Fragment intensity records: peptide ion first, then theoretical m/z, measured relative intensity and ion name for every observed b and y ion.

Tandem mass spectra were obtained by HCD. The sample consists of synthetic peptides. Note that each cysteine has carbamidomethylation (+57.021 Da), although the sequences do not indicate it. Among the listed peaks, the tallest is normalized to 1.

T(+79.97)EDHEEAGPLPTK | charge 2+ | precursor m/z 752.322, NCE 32
147.113: 0.140 [y1],
248.160: 0.100 [y2],
345.213: 1.000 [y3],
458.297: 0.030 [y4],
539.780: 0.570 [y10 2+],
555.350: 0.040 [y5],
597.293: 0.140 [y11 2+],
612.372: 0.110 [y6],
661.815: 0.050 [y12 2+],
683.409: 0.110 [y7],
812.451: 0.150 [y8],
941.494: 0.160 [y9],
1078.553: 0.120 [y10],
1159.430: 0.020 [b10],
1193.580: 0.030 [y11],
1322.622: 0.010 [y12]

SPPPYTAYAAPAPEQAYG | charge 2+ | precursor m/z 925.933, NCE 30
185.092: 0.210 [b2],
239.103: 0.430 [y2],
282.145: 0.120 [b3],
310.140: 0.080 [y3],
438.198: 0.100 [y4],
542.261: 0.090 [b5],
643.309: 0.110 [b6],
664.294: 0.690 [y6],
714.346: 0.180 [b7],
735.331: 0.050 [y7],
832.384: 0.420 [y8],
877.409: 0.210 [b8],
903.421: 0.170 [y9],
948.446: 0.430 [b9],
974.458: 0.070 [y10],
1019.483: 1.000 [b10],
1116.536: 0.070 [b11],
1187.573: 0.960 [b12],
1413.668: 0.100 [b14]

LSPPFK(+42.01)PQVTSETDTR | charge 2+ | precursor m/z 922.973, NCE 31
276.167: 0.170 [y2],
492.241: 0.010 [y4],
652.328: 0.020 [y11 2+],
712.403: 0.040 [b6],
774.389: 0.070 [y13 2+],
809.364: 0.030 [y7],
822.915: 1.000 [y14 2+],
908.432: 0.020 [y8],
1133.543: 0.370 [y10],
1303.649: 0.030 [y11],
1450.717: 0.020 [y12],
1547.770: 0.060 [y13]

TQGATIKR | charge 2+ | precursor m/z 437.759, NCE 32
175.119: 0.150 [y1],
230.114: 0.220 [b2],
287.135: 0.060 [b3],
294.695: 0.010 [y5 2+],
303.214: 0.040 [y2],
323.206: 0.030 [y6 2+],
387.235: 0.020 [y7 2+],
416.298: 0.050 [y3],
517.346: 0.140 [y4],
588.383: 0.100 [y5],
645.404: 1.000 [y6],
773.463: 0.040 [y7]